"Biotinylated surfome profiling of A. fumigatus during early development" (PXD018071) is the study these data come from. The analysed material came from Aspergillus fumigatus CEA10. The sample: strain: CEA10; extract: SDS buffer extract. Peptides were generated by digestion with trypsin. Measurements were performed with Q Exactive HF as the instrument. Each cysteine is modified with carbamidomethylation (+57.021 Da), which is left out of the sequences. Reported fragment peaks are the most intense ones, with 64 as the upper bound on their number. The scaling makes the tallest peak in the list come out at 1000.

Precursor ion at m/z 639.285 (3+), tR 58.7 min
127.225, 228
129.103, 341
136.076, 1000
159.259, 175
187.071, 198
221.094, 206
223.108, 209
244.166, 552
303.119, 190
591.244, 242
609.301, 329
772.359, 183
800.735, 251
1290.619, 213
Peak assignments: 129.103 y1-H2O, 136.076 immonium Y, 221.094 b2, 244.166 y2, 591.244 b6-H2O, 609.301 y5, 772.359 y6
Suggested sequence: YGSATEYDVASYAMYPK, probability 90%
Mods: none
Calculated mass: 1914.8346 Da
Explained intensity: 66%
Protein match: Pyruvate carboxylase (KXV57_001557, A0A8H4IDC9)
Protein positions: 1011-1027